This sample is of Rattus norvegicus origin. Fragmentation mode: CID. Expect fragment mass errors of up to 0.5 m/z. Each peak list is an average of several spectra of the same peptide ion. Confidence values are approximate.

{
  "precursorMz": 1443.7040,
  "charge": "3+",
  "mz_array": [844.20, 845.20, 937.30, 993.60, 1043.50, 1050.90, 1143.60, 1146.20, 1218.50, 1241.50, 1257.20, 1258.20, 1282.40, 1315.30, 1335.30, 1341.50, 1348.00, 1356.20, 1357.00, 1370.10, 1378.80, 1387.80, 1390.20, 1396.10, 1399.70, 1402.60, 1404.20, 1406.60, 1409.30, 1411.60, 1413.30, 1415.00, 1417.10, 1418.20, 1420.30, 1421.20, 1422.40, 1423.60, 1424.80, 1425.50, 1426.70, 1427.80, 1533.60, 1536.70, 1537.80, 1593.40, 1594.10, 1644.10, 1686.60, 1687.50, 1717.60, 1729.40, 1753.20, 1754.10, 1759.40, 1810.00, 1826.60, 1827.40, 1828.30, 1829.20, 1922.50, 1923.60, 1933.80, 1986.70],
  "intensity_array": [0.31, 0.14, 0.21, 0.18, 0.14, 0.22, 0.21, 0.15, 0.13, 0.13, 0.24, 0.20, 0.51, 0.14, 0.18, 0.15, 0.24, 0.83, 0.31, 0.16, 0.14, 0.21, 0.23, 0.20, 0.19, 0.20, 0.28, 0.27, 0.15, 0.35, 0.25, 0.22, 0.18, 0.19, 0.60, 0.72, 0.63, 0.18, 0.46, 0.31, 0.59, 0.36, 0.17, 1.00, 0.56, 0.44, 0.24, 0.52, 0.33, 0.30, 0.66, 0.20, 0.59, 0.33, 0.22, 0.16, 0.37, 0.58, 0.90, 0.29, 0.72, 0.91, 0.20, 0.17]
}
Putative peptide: VQEEPELAFTLGDC(cam)DVIQALDLSVPLMHVGETAMVTADSK
Match confidence: 90%
Molecular formula: C187H302N46O65S3; Calculated mass: 4328.0902 Da; Explained intensity: 28%; Organism: Rattus norvegicus; Order taken from the database: V1-E4, P5-L7, G12-L20, S23-V24, P25-K40
Annotated peaks: 844.20 (y16^2), 937.30 (y18^2), 993.60 (y19^2), 1050.90 (y20^2), 1536.70 (y29^2), 1593.40 (y30^2), 1644.10 (y31^2), 1717.60 (y32^2), 1753.20 (y33^2), 1922.50 (y36^2), 1282.40 (y36^3), 1043.50 (b9), 1411.60 (b13-H2O), 1418.20 (b26-H2O^2)